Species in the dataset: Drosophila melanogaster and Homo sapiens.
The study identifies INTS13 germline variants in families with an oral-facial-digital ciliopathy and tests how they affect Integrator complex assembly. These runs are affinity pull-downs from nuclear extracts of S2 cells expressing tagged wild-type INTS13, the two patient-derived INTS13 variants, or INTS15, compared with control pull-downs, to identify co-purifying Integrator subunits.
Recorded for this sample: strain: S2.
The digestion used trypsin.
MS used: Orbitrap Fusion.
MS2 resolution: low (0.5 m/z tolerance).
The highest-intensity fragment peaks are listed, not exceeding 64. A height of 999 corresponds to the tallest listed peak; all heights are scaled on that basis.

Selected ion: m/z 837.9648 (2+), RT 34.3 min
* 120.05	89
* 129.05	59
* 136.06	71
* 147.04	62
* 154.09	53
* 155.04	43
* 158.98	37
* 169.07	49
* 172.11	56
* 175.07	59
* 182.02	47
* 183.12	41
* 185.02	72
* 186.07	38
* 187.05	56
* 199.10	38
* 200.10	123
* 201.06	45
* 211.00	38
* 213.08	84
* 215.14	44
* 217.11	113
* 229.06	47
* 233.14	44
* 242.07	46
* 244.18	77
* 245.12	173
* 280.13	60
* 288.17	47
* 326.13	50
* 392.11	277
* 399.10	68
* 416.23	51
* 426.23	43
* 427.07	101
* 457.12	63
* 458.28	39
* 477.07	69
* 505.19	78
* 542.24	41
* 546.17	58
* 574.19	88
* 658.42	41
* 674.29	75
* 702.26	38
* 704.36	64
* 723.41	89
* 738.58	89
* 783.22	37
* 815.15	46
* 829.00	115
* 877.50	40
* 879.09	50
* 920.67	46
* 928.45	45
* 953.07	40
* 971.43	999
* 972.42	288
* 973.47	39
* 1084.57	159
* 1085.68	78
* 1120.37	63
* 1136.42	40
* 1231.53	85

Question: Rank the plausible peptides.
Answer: QAPFFLPTVSGLELR 0.99

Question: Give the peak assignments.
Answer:
mz,ion
971.43,y9
972.42,y9 iso1
1084.57,y10
200.10,b2
829.00,precursor-H2O^2
427.07,b4-NH3
120.05,immonium F
738.58,y13^2
574.19,b5-NH3
1231.53,y11
1085.68,y10 iso1
674.29,y6
399.10,y3-H2O
704.36,b6
280.13,b3-NH3
175.07,y1
172.11,a2
416.23,a4
182.02,b2-H2O
288.17,y2
426.23,b4-H2O
783.22,b7-H2O

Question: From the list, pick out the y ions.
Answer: y1, y2, y6, y9, y10, y11 and y13.